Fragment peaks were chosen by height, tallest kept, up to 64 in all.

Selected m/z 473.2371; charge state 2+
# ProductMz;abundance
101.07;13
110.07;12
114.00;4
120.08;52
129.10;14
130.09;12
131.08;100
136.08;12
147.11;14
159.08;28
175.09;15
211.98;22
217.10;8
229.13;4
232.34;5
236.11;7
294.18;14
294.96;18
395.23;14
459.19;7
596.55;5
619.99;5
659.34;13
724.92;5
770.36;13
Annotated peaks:
101.07: Imm-Q
120.08: Imm-F
129.10: y1-H2O
130.09: y1-NH3
131.08: a2
136.08: Imm-Y
147.11: y1
159.08: b2
294.18: y2
395.23: y3
659.34: y5
Possible peptides:
  SAQTYTFK, high, 99%
PTMs: none
Molecular formula: C43H64N10O14
Theoretical neutral mass: 944.4603 Da
Intensity explained: 69%
Bond coverage: 5 of 7
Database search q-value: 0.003
Protein: Dihydrolipoyl dehydrogenase (pdhD, P21880)
Residues: 134-141
Protein's organism: Bacillus subtilis
Specificity: one end was not made by the enzyme

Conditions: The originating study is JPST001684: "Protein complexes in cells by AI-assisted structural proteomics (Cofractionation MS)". The sample was taken from Bacillus subtilis subsp. subtilis str. 168. Recorded for this sample: strain: 168. Cleaved with trypsin. What were the spectra measured on? Q Exactive.